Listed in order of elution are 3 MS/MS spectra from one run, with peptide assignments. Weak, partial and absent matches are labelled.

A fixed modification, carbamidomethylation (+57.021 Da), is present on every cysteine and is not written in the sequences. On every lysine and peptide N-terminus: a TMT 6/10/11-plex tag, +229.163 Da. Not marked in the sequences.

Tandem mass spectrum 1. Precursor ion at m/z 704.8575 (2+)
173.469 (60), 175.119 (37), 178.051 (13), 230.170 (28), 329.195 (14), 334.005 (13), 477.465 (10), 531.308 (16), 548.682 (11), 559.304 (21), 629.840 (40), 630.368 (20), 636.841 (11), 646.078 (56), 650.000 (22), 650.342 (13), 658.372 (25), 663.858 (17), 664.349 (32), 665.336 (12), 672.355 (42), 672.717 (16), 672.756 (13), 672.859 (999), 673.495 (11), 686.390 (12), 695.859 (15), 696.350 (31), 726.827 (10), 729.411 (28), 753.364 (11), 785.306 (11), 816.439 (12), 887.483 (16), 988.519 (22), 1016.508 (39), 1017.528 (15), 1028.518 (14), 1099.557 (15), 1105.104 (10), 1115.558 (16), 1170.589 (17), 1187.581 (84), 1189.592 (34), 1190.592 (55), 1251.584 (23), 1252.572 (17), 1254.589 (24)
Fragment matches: y1+ (175.119), b4+ (559.304), b5+ (658.372), b6+ (729.411), b7+ (816.439), b8+ (887.483), b9+ (1016.508), y3-CH4SO+ (329.195), y11-CH4SO+ (1028.518), b10-CH4SO+ (1099.557), b11-CH4SO+ (1170.589), a4+ (531.308), parent-CH4SO++ (672.859), parent-H2O++ (695.859), parent-NH3++ (696.350), cleaved tag (230.170)
Best match: SGGQVASAEM(ox)AR 0.85
Modifications: oxidation on M10
Molecular formula: C53[13C]4H98N17[15N]O21S
Calculated monoisotopic mass: 1407.6979 Da
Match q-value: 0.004

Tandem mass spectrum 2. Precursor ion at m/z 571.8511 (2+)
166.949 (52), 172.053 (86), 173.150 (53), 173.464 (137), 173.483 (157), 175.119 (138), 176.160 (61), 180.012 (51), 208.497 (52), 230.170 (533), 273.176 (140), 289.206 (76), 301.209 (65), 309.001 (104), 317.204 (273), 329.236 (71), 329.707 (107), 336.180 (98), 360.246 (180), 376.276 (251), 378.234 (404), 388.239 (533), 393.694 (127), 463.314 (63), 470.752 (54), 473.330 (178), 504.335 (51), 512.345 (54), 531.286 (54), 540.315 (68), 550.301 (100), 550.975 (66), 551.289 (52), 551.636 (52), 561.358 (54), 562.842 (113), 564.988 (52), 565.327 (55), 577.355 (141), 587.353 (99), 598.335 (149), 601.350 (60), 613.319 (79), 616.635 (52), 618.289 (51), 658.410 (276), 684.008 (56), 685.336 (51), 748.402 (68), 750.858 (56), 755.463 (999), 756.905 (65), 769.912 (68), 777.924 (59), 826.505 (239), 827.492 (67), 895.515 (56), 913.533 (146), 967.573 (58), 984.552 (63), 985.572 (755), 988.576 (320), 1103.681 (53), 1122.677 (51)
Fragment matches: y1+ (376.276), y2+ (504.335), y3+ (561.358), y4+ (658.410), y4++ (329.707), y5+ (755.463), y5++ (378.234), y6+ (826.505), b1+ (317.204), b2+ (388.239), a1+ (289.206), a2+ (360.246), parent-H2O++ (562.842), cleaved tag (230.170)
Best match: SAPPGQK 0.90
Modifications: only the fixed ones
Molecular formula: C45[13C]8H89N11[15N]2O14
Calculated monoisotopic mass: 1141.6861 Da
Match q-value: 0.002

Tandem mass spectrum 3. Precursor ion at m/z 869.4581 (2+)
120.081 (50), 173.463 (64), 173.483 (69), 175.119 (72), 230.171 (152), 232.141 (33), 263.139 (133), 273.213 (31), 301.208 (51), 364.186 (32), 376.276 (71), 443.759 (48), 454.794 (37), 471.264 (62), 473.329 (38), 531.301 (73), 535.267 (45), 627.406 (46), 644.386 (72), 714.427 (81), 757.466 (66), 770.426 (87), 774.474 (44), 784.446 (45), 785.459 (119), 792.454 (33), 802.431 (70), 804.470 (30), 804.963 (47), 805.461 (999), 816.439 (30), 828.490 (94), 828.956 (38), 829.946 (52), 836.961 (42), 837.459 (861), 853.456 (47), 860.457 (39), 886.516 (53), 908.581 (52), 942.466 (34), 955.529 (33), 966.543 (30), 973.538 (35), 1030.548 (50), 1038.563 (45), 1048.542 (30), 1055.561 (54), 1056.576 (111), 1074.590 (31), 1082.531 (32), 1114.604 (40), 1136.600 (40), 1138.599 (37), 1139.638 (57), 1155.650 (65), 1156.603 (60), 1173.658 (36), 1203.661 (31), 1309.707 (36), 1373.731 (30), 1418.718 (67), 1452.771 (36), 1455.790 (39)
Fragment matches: y1+ (175.119), y4+ (535.267), b1+ (301.208), b3+ (531.301), b4+ (644.386), b5+ (757.466), b9+ (1203.661), a1+ (273.213), parent-CH4SO++ (837.459), parent-H2O++ (860.457), cleaved tag (230.171)
Best match: ATEILAM(ox)LDNM(ox)VR 0.70

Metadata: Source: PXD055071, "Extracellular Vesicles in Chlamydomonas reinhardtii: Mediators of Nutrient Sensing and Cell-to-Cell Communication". organism=Chlamydomonas reinhardtii. The study examines extracellular vesicles released by the green microalga Chlamydomonas reinhardtii at different growth stages and under nitrogen depletion. EV proteomes were compared across logarithmic growth, nitrogen depletion and plateau (stationary) stage cultures, each in triplicate. Proteins were subjected to digestion with trypsin. The instrument in this experiment was Orbitrap Fusion; ions were fragmented by HCD.